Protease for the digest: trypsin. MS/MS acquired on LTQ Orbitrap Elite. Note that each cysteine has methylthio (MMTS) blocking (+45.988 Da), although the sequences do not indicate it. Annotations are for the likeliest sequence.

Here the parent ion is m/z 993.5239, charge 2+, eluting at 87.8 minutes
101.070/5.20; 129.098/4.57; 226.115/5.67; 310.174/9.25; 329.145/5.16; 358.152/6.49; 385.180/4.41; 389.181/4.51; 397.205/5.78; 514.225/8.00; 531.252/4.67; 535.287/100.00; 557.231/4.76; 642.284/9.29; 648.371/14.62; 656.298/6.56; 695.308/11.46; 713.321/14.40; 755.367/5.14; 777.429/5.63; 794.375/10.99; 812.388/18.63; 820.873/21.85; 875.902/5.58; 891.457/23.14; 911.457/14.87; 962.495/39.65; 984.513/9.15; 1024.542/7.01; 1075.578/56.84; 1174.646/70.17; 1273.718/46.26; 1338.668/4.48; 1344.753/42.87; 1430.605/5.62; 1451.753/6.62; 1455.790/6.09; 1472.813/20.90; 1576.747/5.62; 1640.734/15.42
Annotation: [(310.174, "y2"), (535.287, "y4"), (648.371, "y5"), (891.457, "y7"), (962.495, "y8"), (1075.578, "y9"), (1174.646, "y10"), (1273.718, "y11"), (1344.753, "y12"), (1472.813, "y13"), (329.145, "b4"), (514.225, "b6"), (642.284, "b7"), (713.321, "b8"), (812.388, "b9"), (911.457, "b10"), (1024.542, "b11"), (1338.668, "b14"), (1451.753, "b15"), (1455.790, "y13-NH3"), (695.308, "b8-H2O"), (794.375, "b9-H2O"), (984.513, "parent-H2O++"), (385.180, "GQQA internal"), (389.181, "PQY internal"), (101.070, "imm. Q")]
Rank 1: GVGDGQQAVVLANELPQYK, high
Mods: none
Molecular formula: C87H140N24O29
Theoretical neutral mass: 1985.0218 Da
Precursor error: +5.8 ppm
Cleavages seen: 11 of 18
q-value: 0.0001
Neutral mass: 1985.033 Da
Specificity: one end was not made by the enzyme